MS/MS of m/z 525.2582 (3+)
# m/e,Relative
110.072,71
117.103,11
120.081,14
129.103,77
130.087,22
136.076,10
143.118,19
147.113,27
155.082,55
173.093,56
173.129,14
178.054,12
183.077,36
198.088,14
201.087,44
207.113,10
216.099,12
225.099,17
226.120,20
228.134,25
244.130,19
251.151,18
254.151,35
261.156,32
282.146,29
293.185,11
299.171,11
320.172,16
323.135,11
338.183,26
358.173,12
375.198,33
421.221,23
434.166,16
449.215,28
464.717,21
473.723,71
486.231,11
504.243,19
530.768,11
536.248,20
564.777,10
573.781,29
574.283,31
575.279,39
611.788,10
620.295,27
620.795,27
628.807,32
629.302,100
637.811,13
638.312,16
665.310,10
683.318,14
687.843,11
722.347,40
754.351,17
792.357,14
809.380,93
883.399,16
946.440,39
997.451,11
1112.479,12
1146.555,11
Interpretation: EAVQSLHSFAENNK
Match confidence: high
Modified residues: none
Precursor mass error: -0.3 ppm
Share of listed intensity explained: 72%
Bonds covered: 11 of 13
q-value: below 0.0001
From protein: hydroxyacylglutathione hydrolase (FUG_LOCUS122232, A0A4U9FCE8)
Position in protein: 510-523
Taxon: Gibberella zeae
Residues the ladder does not order: E1-A2, S5-L6
Fragment assignments: 110.072 -> Imm-H, 120.081 -> Imm-F, 129.103 -> y1-H2O, 130.087 -> y1-NH3, 147.113 -> y1, 173.093 -> a2, 183.077 -> b2-H2O, 198.088 -> int QS-H2O, 201.087 -> b2, 216.099 -> int QS, 225.099 -> int HS, 228.134 -> int VQ, 244.130 -> y2-NH3, 251.151 -> int LH, 261.156 -> y2, 282.146 -> b3-H2O, 299.171 -> int AVQ, 320.172 -> int SLH-H2O, 338.183 -> int SLH, 358.173 -> y3-NH3, 375.198 -> y3, 464.717 -> y8-H2O^2+, 473.723 -> y8^2+, 486.231 -> y4-H2O, 504.243 -> y4, 564.777 -> y10-H2O^2+, 573.781 -> y10^2+, 574.283 -> y10^2+ M+1, 575.279 -> y5, 628.807 -> y11-H2O^2+, 629.302 -> y11-NH3^2+, 637.811 -> y11^2+, 638.312 -> y11^2+ M+1, 722.347 -> y6, 792.357 -> y7-NH3, 809.380 -> y7, 946.440 -> y8, 1146.555 -> y10

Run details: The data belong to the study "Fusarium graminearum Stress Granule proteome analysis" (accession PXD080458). The biological material was derived from Fusarium graminearum. Recorded for this sample: extract: stress granule-enriched fraction. Digest: trypsin. Instrument for these spectra: Q Exactive.